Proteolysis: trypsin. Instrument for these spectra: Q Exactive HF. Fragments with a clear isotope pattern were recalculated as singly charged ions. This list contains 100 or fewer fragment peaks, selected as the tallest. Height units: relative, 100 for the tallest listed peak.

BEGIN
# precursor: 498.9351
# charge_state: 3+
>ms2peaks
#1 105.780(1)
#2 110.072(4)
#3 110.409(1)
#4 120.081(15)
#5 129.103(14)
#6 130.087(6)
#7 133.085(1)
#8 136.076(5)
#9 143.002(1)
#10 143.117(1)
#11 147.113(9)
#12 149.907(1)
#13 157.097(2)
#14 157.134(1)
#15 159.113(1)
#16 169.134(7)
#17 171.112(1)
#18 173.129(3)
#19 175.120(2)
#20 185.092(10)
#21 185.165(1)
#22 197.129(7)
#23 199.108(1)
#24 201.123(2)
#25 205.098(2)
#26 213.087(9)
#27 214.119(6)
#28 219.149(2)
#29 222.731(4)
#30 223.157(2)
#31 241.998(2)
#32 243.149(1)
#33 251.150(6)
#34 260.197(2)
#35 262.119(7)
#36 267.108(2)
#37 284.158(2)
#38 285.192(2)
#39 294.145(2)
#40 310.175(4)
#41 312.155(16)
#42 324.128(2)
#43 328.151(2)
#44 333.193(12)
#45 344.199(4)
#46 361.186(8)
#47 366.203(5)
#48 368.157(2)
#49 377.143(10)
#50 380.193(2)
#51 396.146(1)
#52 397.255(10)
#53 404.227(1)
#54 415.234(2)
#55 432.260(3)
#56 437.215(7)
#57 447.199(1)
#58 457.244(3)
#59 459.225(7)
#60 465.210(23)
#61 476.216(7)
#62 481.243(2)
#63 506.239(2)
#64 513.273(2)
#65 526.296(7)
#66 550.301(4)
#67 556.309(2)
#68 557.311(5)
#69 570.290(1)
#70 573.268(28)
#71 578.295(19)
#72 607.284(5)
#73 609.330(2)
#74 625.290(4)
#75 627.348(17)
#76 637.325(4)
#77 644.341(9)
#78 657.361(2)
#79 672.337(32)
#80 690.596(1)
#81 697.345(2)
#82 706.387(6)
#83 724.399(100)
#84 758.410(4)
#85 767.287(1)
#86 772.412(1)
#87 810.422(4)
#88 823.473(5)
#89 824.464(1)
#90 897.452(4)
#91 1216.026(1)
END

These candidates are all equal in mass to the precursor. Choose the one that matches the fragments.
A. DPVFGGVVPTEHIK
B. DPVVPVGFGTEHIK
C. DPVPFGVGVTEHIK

The answer is A. Per candidate, the matched b and y ions number 12 for A, 7 for B and 7 for C.

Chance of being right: 98%
Marked peaks:
110.07	H immonium
120.08	F immonium
129.10	y1-H2O
130.09	y1-NH3
147.11	y1
157.10	internal-GV
169.13	internal-PV-CO
171.11	internal-PT-CO
185.09	a2
197.13	internal-PV
199.11	internal-PT
205.10	internal-FG
213.09	b2
214.12	internal-GGV
223.16	internal-HI-CO
251.15	internal-HI
260.20	y2
262.12	internal-FGG
267.11	internal-EH
284.16	a3
294.15	b3-H2O
312.16	b3
328.15	internal-PTE
344.20	internal-PVF
361.19	internal-VFGG
368.16	internal-TEH
380.19	internal-EHI
397.26	y3
459.23	b4
465.21	internal-PTEH
481.24	internal-TEHI
526.30	y4
557.31	internal-PVFGGV
573.27	b6
578.30	internal-PTEHI
609.33	y5-H2O
627.35	y5
644.34	a7
672.34	b7
706.39	y6-H2O
724.40	y6
823.47	y7